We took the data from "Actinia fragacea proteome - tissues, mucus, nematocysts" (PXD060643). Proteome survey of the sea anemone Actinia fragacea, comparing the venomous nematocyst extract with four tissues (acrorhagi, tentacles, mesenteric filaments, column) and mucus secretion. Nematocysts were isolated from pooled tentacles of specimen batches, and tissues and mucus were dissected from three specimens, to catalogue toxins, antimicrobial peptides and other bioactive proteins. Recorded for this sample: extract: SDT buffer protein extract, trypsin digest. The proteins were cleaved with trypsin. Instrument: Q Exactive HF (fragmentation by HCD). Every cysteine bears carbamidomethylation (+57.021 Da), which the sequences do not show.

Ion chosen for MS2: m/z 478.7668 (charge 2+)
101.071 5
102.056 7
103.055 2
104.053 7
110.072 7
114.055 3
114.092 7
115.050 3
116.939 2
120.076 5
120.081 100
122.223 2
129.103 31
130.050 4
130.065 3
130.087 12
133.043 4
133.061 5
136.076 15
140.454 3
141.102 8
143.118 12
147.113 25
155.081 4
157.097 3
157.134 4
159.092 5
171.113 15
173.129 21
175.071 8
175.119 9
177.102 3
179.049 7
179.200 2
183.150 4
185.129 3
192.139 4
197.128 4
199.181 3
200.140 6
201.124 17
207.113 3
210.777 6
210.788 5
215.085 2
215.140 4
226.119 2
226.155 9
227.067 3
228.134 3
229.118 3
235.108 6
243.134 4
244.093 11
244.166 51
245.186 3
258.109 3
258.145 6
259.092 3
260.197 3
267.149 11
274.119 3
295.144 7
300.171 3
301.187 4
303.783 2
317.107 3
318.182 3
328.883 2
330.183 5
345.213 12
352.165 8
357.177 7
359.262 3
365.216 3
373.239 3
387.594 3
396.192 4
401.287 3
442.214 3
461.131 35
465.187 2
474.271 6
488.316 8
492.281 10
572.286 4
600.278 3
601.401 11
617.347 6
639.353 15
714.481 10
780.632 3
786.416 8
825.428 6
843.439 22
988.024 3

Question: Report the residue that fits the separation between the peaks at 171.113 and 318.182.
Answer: With a residue mass of 147.068, phenylalanine (F) matches the gap of 147.069.

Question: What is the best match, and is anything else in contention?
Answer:
1. LGFFFTPK - 99%

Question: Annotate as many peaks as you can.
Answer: y1 147.113 | y2 244.166 | y3 345.213 | y4 492.281 | y5 639.353 | y6 786.416 | y7 843.439 | b2 171.113 | b3 318.182 | y1-H2O 129.103 | y1-NH3 130.087 | y2-H2O 226.155 | y4-H2O 474.271 | y7-H2O 825.428 | b3-H2O 300.171 | a2 143.118 | internal GFF 352.165 | internal FFT 396.192 | internal FFF 442.214 | immonium F 120.081

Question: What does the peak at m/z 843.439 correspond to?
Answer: What appears at m/z 843.439 is y7, namely the last 7 residues (GFFFTPK), charge 1+.

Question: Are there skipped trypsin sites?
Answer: No site was missed.